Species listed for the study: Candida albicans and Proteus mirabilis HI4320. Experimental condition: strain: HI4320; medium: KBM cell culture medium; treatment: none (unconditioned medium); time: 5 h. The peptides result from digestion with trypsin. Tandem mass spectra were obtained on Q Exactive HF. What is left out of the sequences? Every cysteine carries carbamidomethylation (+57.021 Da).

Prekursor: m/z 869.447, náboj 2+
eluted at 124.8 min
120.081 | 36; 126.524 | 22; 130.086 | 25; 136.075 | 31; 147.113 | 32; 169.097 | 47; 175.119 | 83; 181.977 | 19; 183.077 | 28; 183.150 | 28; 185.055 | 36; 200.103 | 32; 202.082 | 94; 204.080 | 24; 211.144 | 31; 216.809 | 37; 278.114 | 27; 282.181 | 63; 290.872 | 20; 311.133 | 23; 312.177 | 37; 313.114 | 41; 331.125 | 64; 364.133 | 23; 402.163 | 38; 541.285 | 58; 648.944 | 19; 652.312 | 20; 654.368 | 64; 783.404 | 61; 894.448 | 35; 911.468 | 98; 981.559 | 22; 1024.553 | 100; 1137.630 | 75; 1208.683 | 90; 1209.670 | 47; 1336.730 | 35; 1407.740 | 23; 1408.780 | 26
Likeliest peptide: NSEAQALLQELTQHR
Chance of being right: 99%
Mods: none
Monoisotopic mass: 1736.8806 Da
Matched intensity: 61%
Precursor neutral mass: 1736.879 Da
Order taken from the database: N1-S2, T12-Q13
Peak labels: y1 at 175.12 | y2 at 312.18 | y4 at 541.29 | y5 at 654.37 | y6 at 783.40 | y7 at 911.47 | y8 at 1024.55 | y9 at 1137.63 | y10 at 1208.68 | y11 at 1336.73 | b2 at 202.08 | b3 at 331.13 | b4 at 402.16 | y7-NH3 at 894.45 | b2-NH3 at 185.06 | b3-H2O at 313.11 | int. AQ at 200.10